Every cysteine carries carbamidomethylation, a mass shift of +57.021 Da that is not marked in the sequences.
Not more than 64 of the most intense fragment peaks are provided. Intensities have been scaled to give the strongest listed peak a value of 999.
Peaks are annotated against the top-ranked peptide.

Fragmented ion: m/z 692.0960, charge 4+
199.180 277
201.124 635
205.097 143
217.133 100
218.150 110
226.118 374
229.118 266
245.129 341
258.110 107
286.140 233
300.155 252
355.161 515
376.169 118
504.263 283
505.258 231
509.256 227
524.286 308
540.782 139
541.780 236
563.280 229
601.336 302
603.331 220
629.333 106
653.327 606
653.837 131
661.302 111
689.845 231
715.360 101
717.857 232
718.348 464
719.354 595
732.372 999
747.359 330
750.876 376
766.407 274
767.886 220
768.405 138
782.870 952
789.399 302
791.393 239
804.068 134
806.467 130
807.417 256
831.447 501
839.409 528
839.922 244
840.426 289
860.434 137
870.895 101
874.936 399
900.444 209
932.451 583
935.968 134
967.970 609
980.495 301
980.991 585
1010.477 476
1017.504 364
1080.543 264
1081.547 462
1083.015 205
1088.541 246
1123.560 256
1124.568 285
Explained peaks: 689.845 (y11(2+)), 747.359 (y12(2+) +D), 782.870 (y13(2+) +A), 839.409 (y14(2+) +L), 874.936 (y15(2+) +A), 932.451 (y16(2+) +D), 967.970 (y17(2+) +A), 1083.015 (y19(2+) +MV), 229.118 (b2 +DI), 601.336 (b5 +KPF), 732.372 (b6 +M), 831.447 (b7 +V), 1017.504 (b9 +AD), 509.256 (b9(2+)), 1088.541 (b10 +A), 767.886 (b14(2+)), 750.876 (y13-CH4SO(2+)), 807.417 (y14-CH4SO(2+)), 900.444 (y16-CH4SO(2+)), 935.968 (y17-CH4SO(2+)), 715.360 (b6-NH3), 201.124 (a2), 258.110 (internal ADA), 286.140 (internal VAD), 300.155 (internal DAL), 376.169 (internal PFM), 504.263 (internal KPFM), 661.302 (internal PFMVAD)
Best candidate: DIKPFMVADALADFSRDEHLM(ox)SLK (confidence 0.90)
Chemical formula: C122H193N31O38S2
Intensity explained: 49%
Cleavages seen: 11 of 23
Taxon: Escherichia coli
Precursor neutral mass: 2764.355 Da
Residues whose order the peaks leave open: D1-I2, K3-F5, S15-K24

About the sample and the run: In terms of species, the sample is from Escherichia coli. Experimental condition: strain: K-12; material: cell pellet; medium: M9 minimal medium with glucose. Proteolytic enzyme: trypsin. Instrument = Q Exactive Plus; fragmentation = HCD.